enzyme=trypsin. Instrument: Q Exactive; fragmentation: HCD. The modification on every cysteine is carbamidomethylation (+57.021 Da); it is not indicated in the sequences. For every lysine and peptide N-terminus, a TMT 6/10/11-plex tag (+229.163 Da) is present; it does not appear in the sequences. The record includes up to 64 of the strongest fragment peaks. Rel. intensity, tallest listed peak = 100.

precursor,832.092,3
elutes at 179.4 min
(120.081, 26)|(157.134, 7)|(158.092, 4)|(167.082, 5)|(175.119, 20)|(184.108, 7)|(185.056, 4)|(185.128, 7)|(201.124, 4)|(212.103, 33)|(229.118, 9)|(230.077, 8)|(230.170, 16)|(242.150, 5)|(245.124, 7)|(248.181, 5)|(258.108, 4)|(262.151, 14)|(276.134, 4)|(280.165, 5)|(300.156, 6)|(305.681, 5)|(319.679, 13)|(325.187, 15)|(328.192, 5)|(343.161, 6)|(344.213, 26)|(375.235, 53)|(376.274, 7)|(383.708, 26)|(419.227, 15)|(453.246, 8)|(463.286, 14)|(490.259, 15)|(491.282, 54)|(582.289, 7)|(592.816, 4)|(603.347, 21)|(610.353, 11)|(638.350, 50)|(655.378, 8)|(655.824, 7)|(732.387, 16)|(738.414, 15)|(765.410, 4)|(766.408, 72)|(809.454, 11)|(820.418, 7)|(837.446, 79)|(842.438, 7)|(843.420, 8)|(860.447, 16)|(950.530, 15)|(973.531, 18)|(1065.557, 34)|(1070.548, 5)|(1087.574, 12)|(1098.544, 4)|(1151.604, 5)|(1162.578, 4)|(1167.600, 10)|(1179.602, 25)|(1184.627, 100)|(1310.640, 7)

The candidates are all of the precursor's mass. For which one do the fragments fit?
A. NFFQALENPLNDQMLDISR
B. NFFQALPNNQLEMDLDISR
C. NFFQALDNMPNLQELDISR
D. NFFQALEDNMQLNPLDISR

Final answer: C, NFFQALDNMPNLQELDISR.

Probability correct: 99%
Fragment ions:
| m/z | ion |
|---|---|
| 120.081 | immonium F |
| 157.134 | int AL-CO |
| 158.092 | y1-NH3+ |
| 175.119 | y1+ |
| 184.108 | int PN-CO |
| 185.128 | int AL |
| 201.124 | int IS |
| 212.103 | int PN |
| 229.118 | int LD |
| 230.077 | int DN |
| 230.170 | cleaved tag |
| 242.150 | int LQ |
| 245.124 | y2-NH3+ |
| 258.108 | int QE |
| 262.151 | y2+ |
| 276.134 | int FQ |
| 300.156 | int ALD |
| 325.187 | int PNL |
| 343.161 | int LDN |
| 344.213 | b1+ |
| 375.235 | y3+ |
| 453.246 | int PNLQ |
| 463.286 | a2+ |
| 490.259 | y4+ |
| 491.282 | b2+ |
| 582.289 | int PNLQE |
| 592.816 | y10++ |
| 603.347 | y5+ |
| 610.353 | a3+ |
| 638.350 | b3+ |
| 732.387 | y6+ |
| 738.414 | a4+ |
| 766.408 | b4+ |
| 809.454 | a5+ |
| 820.418 | b5-NH3+ |
| 837.446 | b5+ |
| 842.438 | y7-H2O+ |
| 843.420 | y7-NH3+ |
| 860.447 | y7+ |
| 950.530 | b6+ |
| 973.531 | y8+ |
| 1065.557 | b7+ |
| 1070.548 | y9-NH3+ |
| 1087.574 | y9+ |
| 1151.604 | a8+ |
| 1162.578 | b8-NH3+ |
| 1167.600 | y10-NH3+ |
| 1179.602 | b8+ |
| 1184.627 | y10+ |
| 1310.640 | b9+ |